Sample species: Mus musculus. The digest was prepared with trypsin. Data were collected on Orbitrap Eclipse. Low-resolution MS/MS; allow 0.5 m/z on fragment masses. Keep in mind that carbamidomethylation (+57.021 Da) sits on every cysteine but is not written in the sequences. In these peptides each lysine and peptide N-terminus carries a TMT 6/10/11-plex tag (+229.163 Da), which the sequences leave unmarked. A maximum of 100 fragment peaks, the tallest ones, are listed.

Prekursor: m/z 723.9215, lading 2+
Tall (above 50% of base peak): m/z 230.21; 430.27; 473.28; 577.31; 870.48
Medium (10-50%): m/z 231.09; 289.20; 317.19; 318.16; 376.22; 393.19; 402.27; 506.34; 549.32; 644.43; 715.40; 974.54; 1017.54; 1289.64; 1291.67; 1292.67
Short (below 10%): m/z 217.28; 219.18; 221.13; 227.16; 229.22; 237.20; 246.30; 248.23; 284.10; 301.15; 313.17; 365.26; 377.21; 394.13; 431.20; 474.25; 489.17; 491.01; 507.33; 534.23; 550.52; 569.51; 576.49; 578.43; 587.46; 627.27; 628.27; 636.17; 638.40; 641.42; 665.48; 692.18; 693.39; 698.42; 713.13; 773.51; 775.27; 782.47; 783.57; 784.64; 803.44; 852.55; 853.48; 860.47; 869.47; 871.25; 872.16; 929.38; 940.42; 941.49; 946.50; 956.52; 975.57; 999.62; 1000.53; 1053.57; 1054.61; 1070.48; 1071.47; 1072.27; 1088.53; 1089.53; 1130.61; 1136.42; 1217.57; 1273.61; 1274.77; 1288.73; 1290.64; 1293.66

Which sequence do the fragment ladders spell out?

At charge 2+, a precursor m/z of 723.9215 gives a neutral mass of 1445.828 Da.

y ladder, read from the C-terminal end, beginning with water plus a proton (19.018):
y1 376.22: +357.20 = K(+229.16)
y2 473.28: +97.06 = P
y3 587.46: +114.18 = N
y4 644.43: +56.97 = G
y5 773.51: +129.08 = E
y6 870.48: +96.97 = P
y7 1017.54: +147.06 = F
y8 1130.61: +113.07 = L/I
Last y ion to whole peptide (MH+): 316.23 = S with the terminal +229.16

The b ions, taken from the N-terminus, build up from a proton (1.007):
b1 317.19: +316.18 = S with the terminal +229.16
b2 430.27: +113.08 = L/I
b3 577.31: +147.04 = F
b5 803.44: +226.13 = maybe E + P, or L/I + L/I; order not shown
b6 860.47: +57.03 = G
b7 974.54: +114.07 = N
b8 1071.47: +96.93 = P
Final b -> MH+ less water: 357.36 = K(+229.16)

Sequence matched: SLFPEGNPK (theoretical mass 1445.828 Da). The steps do not tell L from I, so the letters chosen there are not shown by the ladders.

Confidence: 0.99
Identified fragments: 289.20: a1; 317.19: b1; 376.22: y1; 377.21: y1 13C; 402.27: a2; 430.27: b2; 431.20: b2 13C; 473.28: y2; 474.25: y2 13C; 549.32: a3; 577.31: b3; 578.43: b3 13C; 587.46: y3; 644.43: y4; 773.51: y5; 803.44: b5; 852.55: y6-H2O; 860.47: b6; 870.48: y6; 946.50: a7; 956.52: b7-H2O; 974.54: b7; 975.57: b7 13C; 999.62: y7-H2O; 1017.54: y7; 1053.57: b8-H2O; 1054.61: b8-NH3; 1071.47: b8; 1130.61: y8